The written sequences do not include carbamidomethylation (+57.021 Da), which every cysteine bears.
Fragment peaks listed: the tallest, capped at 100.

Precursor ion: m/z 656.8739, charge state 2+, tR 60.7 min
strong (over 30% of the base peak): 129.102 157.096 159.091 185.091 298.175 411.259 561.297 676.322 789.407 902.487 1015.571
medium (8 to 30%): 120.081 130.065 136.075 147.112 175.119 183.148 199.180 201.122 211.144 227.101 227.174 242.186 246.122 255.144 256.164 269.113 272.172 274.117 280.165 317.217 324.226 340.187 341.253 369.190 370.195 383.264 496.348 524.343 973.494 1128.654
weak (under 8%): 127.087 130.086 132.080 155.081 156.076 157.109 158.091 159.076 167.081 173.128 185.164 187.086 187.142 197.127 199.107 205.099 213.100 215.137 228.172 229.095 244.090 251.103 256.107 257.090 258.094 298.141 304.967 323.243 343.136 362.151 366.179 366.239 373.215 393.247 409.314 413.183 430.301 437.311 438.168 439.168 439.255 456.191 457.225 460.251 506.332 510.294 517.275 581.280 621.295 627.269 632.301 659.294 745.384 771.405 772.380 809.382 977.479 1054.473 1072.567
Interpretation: SPILLIN(+0.98)TSTPR
Chance of being right: 99%
Not ruled out: none in contention
Elemental formula: C58H101N15O19 | Calculated mass: 1311.7398 Da | Precursor error: -5.0 ppm | Explained intensity: 59% | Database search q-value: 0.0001 | Source protein: Synaptonemal complex protein 2 (Sycp2, Q9CUU3) | Location: 487-498 | Protein's organism: Mus musculus | Observed mass: 1311.733 Da
Peak labels:
mz,ion
175.119,y1
272.172,y2
373.215,y3
460.251,y4
561.297,y5
676.322,y6
789.407,y7
902.487,y8
1015.571,y9
1128.654,y10
185.091,b2
298.175,b3
411.259,b4
524.343,b5
157.109,y1-H2O
158.091,y1-NH3
255.144,y2-NH3
659.294,y6-NH3
771.405,y7-H2O
772.380,y7-NH3
167.081,b2-H2O
280.165,b3-H2O
393.247,b4-H2O
506.332,b5-H2O
157.096,a2
383.264,a4
496.348,a5
183.148,int. PI-CO
199.107,int. TP
199.180,int. IL-CO
211.144,int. PI
227.174,int. IL
324.226,int. PIL
437.311,int. PILL

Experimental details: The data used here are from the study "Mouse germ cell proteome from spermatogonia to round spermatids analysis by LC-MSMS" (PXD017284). Sample: Mus musculus. Conditions of this sample: material: male germ cells; fraction: fraction 3. Digestion protease: trypsin. The measurements used Q Exactive HF as the mass spectrometer and HCD for fragmentation.